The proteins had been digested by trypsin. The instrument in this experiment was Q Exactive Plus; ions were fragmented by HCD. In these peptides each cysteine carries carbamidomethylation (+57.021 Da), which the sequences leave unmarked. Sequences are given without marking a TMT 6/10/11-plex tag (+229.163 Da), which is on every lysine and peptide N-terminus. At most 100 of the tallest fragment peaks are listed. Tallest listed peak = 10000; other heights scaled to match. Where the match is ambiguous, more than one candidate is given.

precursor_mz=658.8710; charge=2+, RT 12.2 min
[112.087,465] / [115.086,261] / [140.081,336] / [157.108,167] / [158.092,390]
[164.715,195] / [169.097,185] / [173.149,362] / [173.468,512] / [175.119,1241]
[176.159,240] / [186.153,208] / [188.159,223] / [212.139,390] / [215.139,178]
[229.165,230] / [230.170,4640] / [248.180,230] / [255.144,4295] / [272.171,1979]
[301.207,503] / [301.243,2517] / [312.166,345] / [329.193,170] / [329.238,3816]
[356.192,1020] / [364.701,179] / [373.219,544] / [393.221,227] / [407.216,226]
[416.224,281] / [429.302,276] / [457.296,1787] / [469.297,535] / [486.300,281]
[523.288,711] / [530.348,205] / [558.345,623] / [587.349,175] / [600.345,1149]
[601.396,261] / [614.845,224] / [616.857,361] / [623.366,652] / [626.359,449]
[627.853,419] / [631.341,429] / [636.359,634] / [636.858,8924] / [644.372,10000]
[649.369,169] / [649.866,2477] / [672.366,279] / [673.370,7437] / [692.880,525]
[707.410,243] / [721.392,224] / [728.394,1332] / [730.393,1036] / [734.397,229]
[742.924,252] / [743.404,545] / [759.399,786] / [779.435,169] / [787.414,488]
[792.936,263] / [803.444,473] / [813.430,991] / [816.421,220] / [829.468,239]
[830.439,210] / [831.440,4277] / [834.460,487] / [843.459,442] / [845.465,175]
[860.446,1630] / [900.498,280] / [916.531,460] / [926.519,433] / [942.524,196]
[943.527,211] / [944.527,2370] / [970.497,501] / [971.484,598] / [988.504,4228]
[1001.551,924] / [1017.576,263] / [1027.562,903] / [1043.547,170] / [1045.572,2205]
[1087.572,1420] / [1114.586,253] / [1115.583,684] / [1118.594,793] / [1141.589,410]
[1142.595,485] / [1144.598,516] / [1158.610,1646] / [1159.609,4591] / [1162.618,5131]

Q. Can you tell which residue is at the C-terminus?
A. Arginine (R).

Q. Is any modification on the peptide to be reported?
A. No reportable modification.

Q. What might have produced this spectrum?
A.
1. VQTDGTITPR | 99%

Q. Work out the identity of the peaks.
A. 644.372 [y_6], 673.370 [b_4], 230.170 [cleaved tag], 255.144 [y_2-NH3], 831.440 [b_6], 988.504 [y_9], 329.238 [b_1], 301.243 [a_1], 649.866 [p-H2O++], 944.527 [b_7], 1045.572 [b_8], 272.171 [y_2], 457.296 [b_2], 860.446 [y_8], 175.119 [y_1], 730.393 [b_5], 356.192 [y_3-NH3], 813.430 [b_6-H2O], 1027.562 [b_8-H2O], 759.399 [y_7], 558.345 [b_3], 971.484 [y_9-NH3], 373.219 [y_3], 970.497 [y_9-H2O], 803.444 [a_6], 112.087 [Imm-R-NH3], 916.531 [a_7], 626.359 [y_6-H2O], 926.519 [b_7-H2O], 158.092 [y_1-NH3], 486.300 [y_4], 429.302 [a_2], 1017.576 [a_8], 530.348 [a_3], 215.139 [int(TI)], 587.349 [y_5], 157.108 [y_1-H2O]

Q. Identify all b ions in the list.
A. b1, b2, b3, b4, b5, b6, b7 and b8.